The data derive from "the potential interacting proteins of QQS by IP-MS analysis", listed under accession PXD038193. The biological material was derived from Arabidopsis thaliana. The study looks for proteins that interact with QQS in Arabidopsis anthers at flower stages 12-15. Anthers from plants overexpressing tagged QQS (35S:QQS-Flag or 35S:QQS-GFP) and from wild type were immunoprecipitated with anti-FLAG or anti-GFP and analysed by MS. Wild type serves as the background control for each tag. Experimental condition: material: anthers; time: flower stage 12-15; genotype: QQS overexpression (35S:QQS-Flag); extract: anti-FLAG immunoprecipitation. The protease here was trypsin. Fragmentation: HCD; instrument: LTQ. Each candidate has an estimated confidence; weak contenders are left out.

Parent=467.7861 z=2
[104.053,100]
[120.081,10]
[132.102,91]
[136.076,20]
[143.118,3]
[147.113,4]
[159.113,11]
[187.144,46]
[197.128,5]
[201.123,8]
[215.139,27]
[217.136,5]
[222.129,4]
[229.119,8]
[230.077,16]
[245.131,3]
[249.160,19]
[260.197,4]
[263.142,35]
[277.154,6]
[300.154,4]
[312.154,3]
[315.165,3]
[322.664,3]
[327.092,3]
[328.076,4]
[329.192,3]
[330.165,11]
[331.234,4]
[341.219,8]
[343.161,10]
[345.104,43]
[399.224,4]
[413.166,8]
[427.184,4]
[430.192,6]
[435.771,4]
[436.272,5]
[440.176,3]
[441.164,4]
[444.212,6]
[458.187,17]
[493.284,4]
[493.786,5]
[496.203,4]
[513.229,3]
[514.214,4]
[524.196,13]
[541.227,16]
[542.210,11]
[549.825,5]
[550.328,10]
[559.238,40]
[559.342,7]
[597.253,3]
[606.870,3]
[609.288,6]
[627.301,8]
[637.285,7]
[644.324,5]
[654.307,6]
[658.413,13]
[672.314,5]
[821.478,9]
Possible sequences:
* IYVLDALK (prob. 90%)
Mods: none | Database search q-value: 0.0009 | Neutral mass: 933.558 Da
Assigned peaks: 136.076 Imm-Y, 147.113 y1, 249.160 a2, 260.197 y2, 277.154 b2, 331.234 y3, 559.342 y5, 658.413 y6, 821.478 y7